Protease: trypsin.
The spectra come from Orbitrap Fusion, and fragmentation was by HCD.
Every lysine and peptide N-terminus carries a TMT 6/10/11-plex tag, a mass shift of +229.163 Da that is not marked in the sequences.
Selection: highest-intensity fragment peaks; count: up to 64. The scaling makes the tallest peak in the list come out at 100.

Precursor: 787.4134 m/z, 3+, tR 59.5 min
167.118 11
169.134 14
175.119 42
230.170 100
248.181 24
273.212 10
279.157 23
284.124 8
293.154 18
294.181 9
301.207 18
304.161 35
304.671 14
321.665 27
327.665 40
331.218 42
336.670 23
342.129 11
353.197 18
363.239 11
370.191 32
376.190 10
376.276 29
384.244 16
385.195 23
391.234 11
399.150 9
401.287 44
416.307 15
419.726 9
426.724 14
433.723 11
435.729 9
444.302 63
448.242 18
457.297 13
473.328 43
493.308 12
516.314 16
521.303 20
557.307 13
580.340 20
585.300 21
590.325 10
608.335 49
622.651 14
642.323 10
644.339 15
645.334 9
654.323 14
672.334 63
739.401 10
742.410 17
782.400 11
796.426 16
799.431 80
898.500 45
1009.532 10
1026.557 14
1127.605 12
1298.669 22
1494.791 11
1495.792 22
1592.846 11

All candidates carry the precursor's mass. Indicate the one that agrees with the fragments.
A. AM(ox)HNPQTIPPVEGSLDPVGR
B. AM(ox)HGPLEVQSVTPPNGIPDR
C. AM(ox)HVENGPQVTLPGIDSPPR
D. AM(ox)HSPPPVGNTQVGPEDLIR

D
Matched b and y ions stand at 5 for A, 12 for B, 6 for C and 19 for D.

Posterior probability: 99%
Peak annotations: y1 = 175.119 | cleaved tag = 230.170 | a1 = 273.212 | GPE internal = 284.124 | b3²⁺ = 293.154 | PPV internal = 294.181 | b1 = 301.207 | b4-H2O²⁺ = 327.665 | b4²⁺ = 336.670 | PED internal = 342.129 | b5-H2O²⁺ = 376.190 | b2-CH4SO = 384.244 | b5²⁺ = 385.195 | PPPV internal = 391.234 | GPED internal = 399.150 | y3 = 401.287 | b6²⁺ = 433.723 | b2 = 448.242 | y4 = 516.314 | b3-CH4SO = 521.303 | a3 = 557.307 | b3 = 585.300 | b4-CH4SO = 608.335 | a4 = 644.339 | b4-H2O = 654.323 | b4 = 672.334 | y6 = 742.410 | y7-NH3 = 782.400 | y15²⁺ = 796.426 | y7 = 799.431 | y8 = 898.500 | y9-NH3 = 1009.532 | y9 = 1026.557 | y10 = 1127.605 | y12 = 1298.669 | y14 = 1494.791